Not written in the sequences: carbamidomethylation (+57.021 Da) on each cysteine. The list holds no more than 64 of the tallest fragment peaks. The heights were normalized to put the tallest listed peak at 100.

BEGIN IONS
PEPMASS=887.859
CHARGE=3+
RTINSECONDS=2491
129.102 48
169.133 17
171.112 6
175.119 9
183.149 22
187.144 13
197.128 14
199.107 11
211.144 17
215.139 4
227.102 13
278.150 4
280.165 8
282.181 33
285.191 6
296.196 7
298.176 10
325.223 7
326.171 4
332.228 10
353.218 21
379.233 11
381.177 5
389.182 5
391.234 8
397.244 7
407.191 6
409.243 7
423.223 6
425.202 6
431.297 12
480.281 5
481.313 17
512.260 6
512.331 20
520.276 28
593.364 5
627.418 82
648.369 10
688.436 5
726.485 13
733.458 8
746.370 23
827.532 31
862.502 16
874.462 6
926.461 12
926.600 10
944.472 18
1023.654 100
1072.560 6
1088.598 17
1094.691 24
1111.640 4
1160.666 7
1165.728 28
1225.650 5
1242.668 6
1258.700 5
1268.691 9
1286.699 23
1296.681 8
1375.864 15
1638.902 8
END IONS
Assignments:
- y3 +GKK, 332.228
- y4 +V, 431.297
- y6 +PV, 627.418
- y7 +V, 726.485
- y8 +T, 827.532
- y9 +V, 926.600
- y10 +P, 1023.654
- y10++, 512.331
- y11 +A, 1094.691
- y12 +A, 1165.728
- y14 +PI, 1375.864
- y14++, 688.436
- y22++, 1111.640
- b2 +TI, 215.139
- b7, 733.458
- b8 +E, 862.502
- b9++ +P, 480.281
- b10 +E, 1088.598
- b12 +PT, 1286.699
- b16, 1638.902
- y1-H2O, 129.102
- b2-H2O, 197.128
- b3-H2O, 325.223
- b12-H2O, 1268.691
- a2, 187.144
- a12, 1258.700
- PT-CO internal, 171.112
- PI-CO internal, 183.149
- PT internal, 199.107
- PI internal, 211.144
- EP internal, 227.102
- PVT-H2O internal, 280.165
- PIA internal, 282.181
- VGK internal, 285.191
- VPV internal, 296.196
- PVT internal, 298.176
- PVE internal, 326.171
- PIAA internal, 353.218
- PPPV internal, 391.234
- PVTV internal, 397.244
- PTPI internal, 409.243
- PPVE internal, 423.223
- PEPT internal, 425.202
- PVVGK internal, 481.313
- PPPVE internal, 520.276
- PVTVPV internal, 593.364
Peptide matches:
  TIKPPPVEPEPTPIAAPVTVPVVGKK: 99%
Modifications: none
Elemental formula: C125H209N29O34
Calculated monoisotopic mass: 2660.5517 Da
Cleavages seen: 16 of 25
Residues whose order the peaks leave open: T1-I2, K3-P4, P5-V7, P11-T12, P13-I14, P21-V22, G24-K26

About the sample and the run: Sampled organism(s): Homo sapiens. Sample details: clinical group: histologically normal; time: fetal; material: heart; extract: basic reversed-phase peptide fractionation; method: basic reversed-phase fractionation, LTQ Orbitrap Elite; fraction: 14. Proteins were subjected to digestion with trypsin. The technique used to fragment the peptides was HCD.